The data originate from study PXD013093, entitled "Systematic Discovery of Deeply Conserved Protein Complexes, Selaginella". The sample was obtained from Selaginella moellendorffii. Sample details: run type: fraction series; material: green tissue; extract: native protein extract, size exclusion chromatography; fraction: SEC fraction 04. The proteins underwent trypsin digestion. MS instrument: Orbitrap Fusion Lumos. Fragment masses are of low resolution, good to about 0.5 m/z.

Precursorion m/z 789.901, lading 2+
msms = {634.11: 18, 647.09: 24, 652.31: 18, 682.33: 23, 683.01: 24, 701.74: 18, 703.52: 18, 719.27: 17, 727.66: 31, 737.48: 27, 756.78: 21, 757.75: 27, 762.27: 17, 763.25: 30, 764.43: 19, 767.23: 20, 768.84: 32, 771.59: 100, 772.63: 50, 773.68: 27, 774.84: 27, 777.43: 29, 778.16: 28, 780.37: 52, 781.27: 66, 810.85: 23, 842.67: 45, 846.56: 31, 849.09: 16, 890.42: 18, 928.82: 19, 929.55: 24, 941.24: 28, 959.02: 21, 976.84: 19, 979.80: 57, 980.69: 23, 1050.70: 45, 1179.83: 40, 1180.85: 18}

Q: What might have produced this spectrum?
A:
* SQALEAHAASFATFK - 99%

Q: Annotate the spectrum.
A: 771.59 [y7+] | 781.27 [parent-H2O++] | 979.80 [y9+] | 772.63 [y7+ iso1] | 842.67 [y8+] | 1050.70 [y10+] | 1179.83 [y11+] | 737.48 [b7+] | 647.09 [y12++] | 980.69 [y9+ iso1] | 1180.85 [y11+ iso1]

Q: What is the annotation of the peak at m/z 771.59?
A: Ion y7+ is the peak at m/z 771.59: the last 7 residues (ASFATFK), charge 1+.